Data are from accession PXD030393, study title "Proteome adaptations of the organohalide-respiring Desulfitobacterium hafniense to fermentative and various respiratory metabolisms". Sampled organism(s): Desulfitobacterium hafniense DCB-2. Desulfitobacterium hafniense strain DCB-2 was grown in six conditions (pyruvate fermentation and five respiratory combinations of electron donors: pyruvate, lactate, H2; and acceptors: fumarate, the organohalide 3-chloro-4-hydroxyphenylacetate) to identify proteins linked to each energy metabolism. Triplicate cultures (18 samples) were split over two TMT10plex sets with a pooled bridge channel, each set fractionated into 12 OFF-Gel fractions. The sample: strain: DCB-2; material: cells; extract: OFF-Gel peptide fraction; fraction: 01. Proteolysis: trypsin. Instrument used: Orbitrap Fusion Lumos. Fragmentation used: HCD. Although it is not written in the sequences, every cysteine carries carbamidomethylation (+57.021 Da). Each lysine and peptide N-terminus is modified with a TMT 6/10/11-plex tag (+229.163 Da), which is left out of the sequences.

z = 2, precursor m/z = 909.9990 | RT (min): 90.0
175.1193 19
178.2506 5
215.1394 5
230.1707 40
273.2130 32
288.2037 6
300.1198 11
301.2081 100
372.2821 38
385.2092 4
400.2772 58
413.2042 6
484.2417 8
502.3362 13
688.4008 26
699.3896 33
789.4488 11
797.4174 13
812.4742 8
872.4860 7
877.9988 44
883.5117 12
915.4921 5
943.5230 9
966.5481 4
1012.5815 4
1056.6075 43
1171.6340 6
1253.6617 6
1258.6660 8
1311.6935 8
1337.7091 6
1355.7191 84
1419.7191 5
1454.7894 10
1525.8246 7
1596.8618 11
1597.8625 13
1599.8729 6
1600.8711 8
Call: AVPSDLAM[Oxidation]TGEITLR [99%]
Formula: C75[13C]4H136N19[15N]O26S | Theoretical neutral mass: 1817.9760 Da | Share of listed intensity explained: 88% | Cleavages seen: 10 of 14 | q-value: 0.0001 | Order taken from the database: P3-D5, G10-E11, I12-T13
Fragment annotation:
- y1, 175.1193
- internal IT, 215.1394
- tag ion, 230.1707
- a1, 273.2130
- y2, 288.2037
- internal PSD, 300.1198
- b1, 301.2081
- a2, 372.2821
- b2, 400.2772
- internal PSDL, 413.2042
- internal PSDLA, 484.2417
- y4, 502.3362
- y6, 688.4008
- b5, 699.3896
- y7, 789.4488
- b6, 812.4742
- y8-CH4SO, 872.4860
- prec-CH4SO²⁺, 877.9988
- b7, 883.5117
- y9-CH4SO, 943.5230
- b8-CH4SO, 966.5481
- y10-CH4SO, 1056.6075
- y11-CH4SO, 1171.6340
- b11-CH4SO, 1253.6617
- y12-CH4SO, 1258.6660
- y13-CH4SO, 1355.7191
- y13, 1419.7191
- y14-CH4SO, 1454.7894